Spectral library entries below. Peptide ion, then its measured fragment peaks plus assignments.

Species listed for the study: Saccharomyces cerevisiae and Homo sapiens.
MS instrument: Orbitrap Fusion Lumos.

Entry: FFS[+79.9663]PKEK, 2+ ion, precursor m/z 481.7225
101.071 <476>,
110.071 <1100>,
120.081 <9999> <immonium F>,
129.103 <2903> <y1-H2O>,
130.087 <1082> <y1-NH3>,
139.087 <578>,
141.066 <759>,
141.103 <529>,
143.118 <1296>,
147.113 <2087> <y1>,
167.082 <847>,
171.113 <618>,
175.119 <925>,
187.145 <7992>,
215.140 <1057>,
226.155 <1260> <int(PK)>,
228.098 <786>,
240.135 <778>,
244.166 <1871>,
252.135 <834>,
256.094 <765>,
258.146 <645> <y2-H2O>,
263.156 <600>,
267.150 <2741> <a2>,
270.109 <1432>,
272.172 <641>,
276.155 <745> <y2>,
285.667 <3025> <y5-H3PO4²⁺>,
295.145 <961> <b2>,
295.178 <980>,
325.152 <1521>,
353.147 <1578>,
355.201 <551> <int(PKE)>,
359.202 <1333> <y6-H3PO4²⁺>,
364.167 <1227> <b3-H3PO4>,
383.231 <1133>,
385.137 <933>,
387.204 <717>,
423.733 <744>,
424.223 <1135>,
432.234 <1743>,
432.711 <934>,
432.736 <5283> <precursor-H3PO4²⁺>,
441.745 <453>,
442.233 <565>,
454.195 <808>,
462.146 <521> <b3>,
464.182 <629>,
501.305 <2553> <y4>,
570.327 <2817> <y5-H3PO4>,
598.322 <851>,
620.303 <1866>,
624.813 <473>,
631.322 <479>,
649.330 <5356>,
668.303 <1069> <y5>,
676.345 <547>,
699.382 <451>,
717.395 <4221> <y6-H3PO4>,
729.294 <812>,
745.391 <680>,
747.307 <3779>,
774.281 <505>,
815.371 <843> <y6>
Match confidence: 0.99

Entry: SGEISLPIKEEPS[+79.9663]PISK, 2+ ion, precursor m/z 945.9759
175.119 <419>,
178.276 <282>,
183.150 <182>,
197.129 <217>,
234.146 <876> <y2>,
274.104 <1426> <b3>,
339.240 <382> <int(PIK)>,
343.126 <327>,
359.194 <228> <a4>,
361.137 <189>,
387.189 <427> <b4>,
428.215 <189>,
438.200 <210>,
439.184 <226>,
444.283 <727> <y4>,
456.210 <1130> <b5-H2O>,
474.221 <617> <b5>,
523.337 <723>,
541.301 <691>,
569.296 <301> <b6-H2O>,
587.306 <176> <b6>,
597.327 <393> <int(PIKEE)>,
603.843 <300> <y11-H3PO4²⁺>,
604.344 <310> <y11-H3PO4²⁺ 13C>,
610.358 <1031> <y6-H3PO4>,
708.335 <472> <y6>,
717.366 <334>,
719.372 <202>,
749.425 <709>,
763.401 <411>,
797.444 <176> <b8>,
818.453 <1562>,
830.450 <277>,
860.334 <284>,
866.338 <257>,
866.671 <173>,
868.442 <321> <y8-H3PO4>,
875.468 <236>,
887.979 <619>,
888.481 <1130>,
896.985 <7763> <precursor-H3PO4²⁺>,
897.487 <9999> <precursor-H3PO4²⁺ 13C>,
905.989 <1854>,
906.491 <2328>,
936.969 <384> <precursor-H2O²⁺>,
957.506 <171>,
973.538 <254>,
975.514 <1662>,
996.539 <321> <y9-H3PO4>,
1026.572 <535> <a10>,
1044.540 <349>,
1054.578 <177> <b10>,
1093.575 <172>,
1109.623 <172> <y10-H3PO4>,
1183.621 <705> <b11>,
1188.665 <238>,
1206.676 <2459> <y11-H3PO4>,
1224.683 <211>,
1270.628 <702>,
1304.652 <686> <y11>,
1319.757 <195> <y12-H3PO4>,
1349.696 <320> <b13-H3PO4>,
1368.608 <227>,
1406.792 <469> <y13-H3PO4>
Match confidence: 0.99